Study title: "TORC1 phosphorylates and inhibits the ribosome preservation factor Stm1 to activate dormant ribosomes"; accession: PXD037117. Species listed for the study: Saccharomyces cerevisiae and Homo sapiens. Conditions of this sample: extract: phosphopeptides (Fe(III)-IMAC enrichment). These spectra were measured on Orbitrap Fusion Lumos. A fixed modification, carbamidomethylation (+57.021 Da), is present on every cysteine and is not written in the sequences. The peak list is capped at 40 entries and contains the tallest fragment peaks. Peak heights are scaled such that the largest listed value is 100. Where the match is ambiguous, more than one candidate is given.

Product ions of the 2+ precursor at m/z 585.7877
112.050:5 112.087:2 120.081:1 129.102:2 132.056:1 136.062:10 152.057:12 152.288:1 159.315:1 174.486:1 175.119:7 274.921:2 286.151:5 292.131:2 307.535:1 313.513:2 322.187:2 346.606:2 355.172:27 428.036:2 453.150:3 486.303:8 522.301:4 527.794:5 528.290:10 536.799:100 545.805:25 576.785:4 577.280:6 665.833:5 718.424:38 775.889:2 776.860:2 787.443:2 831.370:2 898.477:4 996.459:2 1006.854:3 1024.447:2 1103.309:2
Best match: RES[+79.9663]PVTVFR
Probability correct: 99%
Competing matches: n/a
PTMs: phosphorylation on S3 | Formula: C48H80N15O17P | Calculated mass: 1169.5594 Da | Mass error: +1.2 ppm | Matched intensity: 64% | Cleavages seen: 5 of 8
Fragment matches: 175.119 -> y(1) | 322.187 -> y(2) | 522.301 -> y(4) | 718.424 -> y(6) | 286.151 -> b(2) | 453.150 -> b(3) | 996.459 -> b(8) | 787.443 -> y(7)-H3PO4 | 355.172 -> b(3)-H3PO4 | 831.370 -> b(7)-H2O | 898.477 -> b(8)-H3PO4 | 536.799 -> precursor-H3PO4++ | 576.785 -> precursor-H2O++ | 112.087 -> imm. R-NH3 | 120.081 -> imm. F